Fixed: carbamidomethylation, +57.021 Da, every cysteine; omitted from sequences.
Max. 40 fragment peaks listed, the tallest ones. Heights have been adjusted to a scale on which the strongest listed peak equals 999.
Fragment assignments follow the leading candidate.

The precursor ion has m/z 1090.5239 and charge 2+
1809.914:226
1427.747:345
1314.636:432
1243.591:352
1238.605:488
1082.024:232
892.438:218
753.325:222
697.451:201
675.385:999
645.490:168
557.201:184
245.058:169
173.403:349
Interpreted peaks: 1314.64 y13, 1243.59 y12, 1082.02 precursor-NH3++, 753.33 b7, 892.44 y17++, 557.20 b5
Interpretation: (-17.03)-QAVDCPVLAGATTNDTAHSLR
Certainty: strong, 90%
Alternative assignments: none
PTMs: cyclisation to pyroglutamate on the N-terminus
Chemical formula: C90H146N28O33S
Share of listed intensity explained: 36%
From protein: 4-hydroxy-tetrahydrodipicolinate synthase (dapA1, A0A0D8FWS0)
Measured neutral mass: 2179.033 Da
Residues whose order the peaks leave open: Q1-D4, P6-V7, G10-R21

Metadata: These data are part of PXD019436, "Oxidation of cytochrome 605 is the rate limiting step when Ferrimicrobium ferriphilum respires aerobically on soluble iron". Organism: Ferrimicrobium acidiphilum DSM 19497. Recorded for this sample: strain: DSM 19497; material: cells. Proteins were proteolysed with trypsin. MS instrument: Orbitrap Fusion | fragmentation: HCD.